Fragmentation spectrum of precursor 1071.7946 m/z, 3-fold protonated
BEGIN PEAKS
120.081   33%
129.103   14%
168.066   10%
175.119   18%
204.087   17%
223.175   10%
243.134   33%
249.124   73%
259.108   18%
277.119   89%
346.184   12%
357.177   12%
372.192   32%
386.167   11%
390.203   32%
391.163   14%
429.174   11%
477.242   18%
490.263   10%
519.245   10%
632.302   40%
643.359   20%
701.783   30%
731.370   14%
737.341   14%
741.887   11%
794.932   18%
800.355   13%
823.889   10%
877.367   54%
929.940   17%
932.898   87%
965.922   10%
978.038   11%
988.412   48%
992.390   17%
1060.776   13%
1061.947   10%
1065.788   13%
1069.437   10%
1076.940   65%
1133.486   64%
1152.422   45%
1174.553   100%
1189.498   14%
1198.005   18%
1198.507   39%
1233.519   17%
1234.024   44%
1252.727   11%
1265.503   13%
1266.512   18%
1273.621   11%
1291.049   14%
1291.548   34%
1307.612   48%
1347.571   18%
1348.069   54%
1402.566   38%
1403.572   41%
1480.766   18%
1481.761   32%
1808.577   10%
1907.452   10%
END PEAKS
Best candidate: EFLENNAELC[Carbamidomethyl]QPDHIHIC[Carbamidomethyl]DGSEEENGR picked at isotope +1
Match probability: 90%
Modified residues: carbamidomethylation on C10 and carbamidomethylation on C18
Chemical formula: C131H198N40O51S2
Explained intensity: 66%
Backbone bonds with an ion: 15 of 26
Protein: Phosphoenolpyruvate carboxykinase, cytosolic [GTP] (PCK1, P35558)
Residues: 29-55
Taxon: Homo sapiens
Measured neutral mass: 3212.362 Da (M+1 peak)
Order not fixed by the main ion series: E1-F2, C10-Q11, P12-I15, G20-E24, N25-G26
Fragment matches:
BEGIN PEAKS
120.081   33% "imm(F)"
129.103   14% "none"
168.066   10% "none"
175.119   18% "y1"
204.087   17% "none"
223.175   10% "none"
243.134   33% "internal LE"
249.124   73% "a2"
259.108   18% "b2-H2O"
277.119   89% "b2"
346.184   12% "y3"
357.177   12% "internal LEN"
372.192   32% "b3-H2O"
386.167   11% "none"
390.203   32% "b3"
391.163   14% "none"
429.174   11% "internal ENNA"
477.242   18% "none"
490.263   10% "none"
519.245   10% "b4"
632.302   40% "none"
643.359   20% "none"
701.783   30% "y12(2+)"
731.370   14% "none"
737.341   14% "none"
741.887   11% "none"
794.932   18% "none"
800.355   13% "b7-H2O"
823.889   10% "none"
877.367   54% "y8"
929.940   17% "none"
932.898   87% "y16(2+)"
965.922   10% "b16-NH3(2+)"
978.038   11% "none"
988.412   48% "y17-NH3(2+)"
992.390   17% "y9"
1060.776   13% "none"
1061.947   10% "none"
1065.788   13% "p-NH3(3+)"
1069.437   10% "none"
1076.940   65% "y18(2+)"
1133.486   64% "y19(2+)"
1152.422   45% "y10"
1174.553   100% "none"
1189.498   14% "y20-NH3(2+)"
1198.005   18% "y20(2+)"
1198.507   39% "y20(2+)+i"
1233.519   17% "y21(2+)"
1234.024   44% "y21(2+)+i"
1252.727   11% "none"
1265.503   13% "y11"
1266.512   18% "y11+i"
1273.621   11% "none"
1291.049   14% "none"
1291.548   34% "none"
1307.612   48% "none"
1347.571   18% "y23(2+)"
1348.069   54% "y23(2+)+i"
1402.566   38% "y12"
1403.572   41% "y24-NH3(2+)"
1480.766   18% "none"
1481.761   32% "none"
1808.577   10% "none"
1907.452   10% "none"
END PEAKS

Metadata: In terms of species, the sample is from Homo sapiens. Experimental condition: material: kidney tissue; method: LC-MS/MS, Q Exactive HF. Proteins were subjected to digestion with trypsin. Fragmentation mode: HCD.